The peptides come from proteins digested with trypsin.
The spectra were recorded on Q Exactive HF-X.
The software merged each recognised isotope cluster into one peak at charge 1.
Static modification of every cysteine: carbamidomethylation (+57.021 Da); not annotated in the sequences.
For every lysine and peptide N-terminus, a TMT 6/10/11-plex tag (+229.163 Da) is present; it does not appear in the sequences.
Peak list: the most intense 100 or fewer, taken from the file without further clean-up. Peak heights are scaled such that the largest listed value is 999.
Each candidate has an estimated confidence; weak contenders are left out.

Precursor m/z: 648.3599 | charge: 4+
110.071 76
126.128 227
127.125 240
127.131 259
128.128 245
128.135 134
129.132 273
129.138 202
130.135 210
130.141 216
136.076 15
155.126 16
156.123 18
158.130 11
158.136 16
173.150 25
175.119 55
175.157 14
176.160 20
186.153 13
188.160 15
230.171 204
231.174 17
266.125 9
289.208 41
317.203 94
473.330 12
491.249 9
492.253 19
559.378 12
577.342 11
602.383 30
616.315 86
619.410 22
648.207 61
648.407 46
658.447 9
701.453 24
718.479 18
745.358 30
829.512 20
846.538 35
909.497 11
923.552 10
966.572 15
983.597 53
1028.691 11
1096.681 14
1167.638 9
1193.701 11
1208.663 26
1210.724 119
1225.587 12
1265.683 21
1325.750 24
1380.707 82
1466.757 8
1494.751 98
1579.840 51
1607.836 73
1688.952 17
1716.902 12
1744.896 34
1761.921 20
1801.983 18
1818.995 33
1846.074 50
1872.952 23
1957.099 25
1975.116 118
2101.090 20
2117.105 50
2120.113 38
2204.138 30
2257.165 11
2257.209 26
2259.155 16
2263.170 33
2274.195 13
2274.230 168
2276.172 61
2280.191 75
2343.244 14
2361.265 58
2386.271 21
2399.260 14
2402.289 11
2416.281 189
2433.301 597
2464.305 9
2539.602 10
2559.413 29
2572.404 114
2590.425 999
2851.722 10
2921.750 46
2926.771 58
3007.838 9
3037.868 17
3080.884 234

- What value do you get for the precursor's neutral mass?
  The m/z less the proton mass (1.00728), all multiplied by 4, is 2589.410 Da.

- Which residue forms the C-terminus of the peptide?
  Arginine [R].

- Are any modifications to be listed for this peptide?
  No, nothing to report.

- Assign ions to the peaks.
  y1 +R: 175.119
y3 +SK: 619.410
y4 +V: 718.479
y5 +Q: 846.538
y6 +H: 983.597
y7 +L: 1096.681
y8 +N: 1210.724
y9 +D: 1325.750
y11 +YK: 1846.074
y12 +E: 1975.116
y15 +PSD: 2274.230
b1 +S: 317.203
b4 +PSD: 616.315
b5 +E: 745.358
b7 +YK: 1265.683
b8 +D: 1380.707
b9 +N: 1494.751
b10 +L: 1607.836
b11 +H: 1744.896
b12 +Q: 1872.952
b15++ +VSK: 1208.663
y3-NH3: 602.383
y4-NH3: 701.453
y5-NH3: 829.512
y6-NH3: 966.572
y8-NH3: 1193.701
y12-H2O: 1957.099
y15-NH3: 2257.209
a1: 289.208
a9: 1466.757
a10: 1579.840
a11: 1716.902
prec: 2590.425
immonium H: 110.071
immonium Y: 136.076
whole tag: 230.171
tag reporter: 126.128
tag reporter: 127.125
tag reporter: 127.131
tag reporter: 128.128
tag reporter: 128.135
tag reporter: 129.132
tag reporter: 129.138
tag reporter: 130.135
tag reporter: 130.141
whole tag M+1: 231.174

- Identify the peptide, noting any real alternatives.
  SPSDEYKDNLHQVSKR
Confidence: 0.99

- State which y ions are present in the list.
  y1, y3, y4, y5, y6, y7, y8, y9, y11, y12 and y15.

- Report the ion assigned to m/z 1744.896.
  The signal at m/z 1744.896 corresponds to b11, namely the first 11 residues (SPSDEYKDNLH), charge 1+.

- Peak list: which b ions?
  b1, b4, b5, b7, b8, b9, b10, b11, b12 and b15.